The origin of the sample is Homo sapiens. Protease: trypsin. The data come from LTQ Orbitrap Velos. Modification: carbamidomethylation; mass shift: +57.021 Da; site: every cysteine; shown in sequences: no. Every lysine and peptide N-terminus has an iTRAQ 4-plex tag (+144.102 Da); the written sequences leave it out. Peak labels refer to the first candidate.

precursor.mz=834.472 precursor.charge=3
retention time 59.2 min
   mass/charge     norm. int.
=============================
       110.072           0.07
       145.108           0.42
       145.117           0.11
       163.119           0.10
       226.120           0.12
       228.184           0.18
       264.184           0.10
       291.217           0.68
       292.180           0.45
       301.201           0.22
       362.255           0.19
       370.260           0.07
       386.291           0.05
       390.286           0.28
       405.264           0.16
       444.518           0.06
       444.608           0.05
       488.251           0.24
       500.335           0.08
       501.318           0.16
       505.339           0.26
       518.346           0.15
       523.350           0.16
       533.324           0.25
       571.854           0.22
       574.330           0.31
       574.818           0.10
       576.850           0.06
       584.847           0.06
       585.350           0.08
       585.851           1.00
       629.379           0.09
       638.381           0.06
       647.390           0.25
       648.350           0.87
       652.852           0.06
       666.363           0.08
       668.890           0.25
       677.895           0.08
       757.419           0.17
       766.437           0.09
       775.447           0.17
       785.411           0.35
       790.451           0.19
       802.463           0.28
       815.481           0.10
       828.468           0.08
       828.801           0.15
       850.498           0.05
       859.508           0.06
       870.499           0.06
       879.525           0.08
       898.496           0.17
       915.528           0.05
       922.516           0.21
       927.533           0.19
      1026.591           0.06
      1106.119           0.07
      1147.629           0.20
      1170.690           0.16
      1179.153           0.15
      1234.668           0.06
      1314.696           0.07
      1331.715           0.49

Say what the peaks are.
y1 (291.217), y2 (390.286), y3 (518.346), y4 (647.390), y5 (775.447), y6 (922.516), y8 (1147.629), y9 (1234.668), y10 (1331.715), y10 2+ (666.363), y11 2+ (802.463), y13 2+ (927.533), b1 (292.180), b2 (405.264), b3 (533.324), b4 (648.350), b5 (785.411), b6 (898.496), b7 (1170.690), b7 2+ (585.851), b9 2+ (677.895), b11 2+ (790.451), y3-H2O (500.335), y3-NH3 (501.318), y4-H2O (629.379), y10-NH3 (1314.696), y12-NH3 2+ (850.498), b7-H2O 2+ (576.850), b9-H2O 2+ (668.890), a1 (264.184), a5 (757.419), a6 (870.499), precursor-H2O 3+ (828.468), precursor-NH3 3+ (828.801), PQ internal (226.120), KP internal (370.260), LK internal (386.291), HLK internal (523.350), DHLK internal (638.381), immonium H (110.072), tag ion (145.108)

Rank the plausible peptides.
FIQDHLKPSPQFQEQVK
Reliability: 99%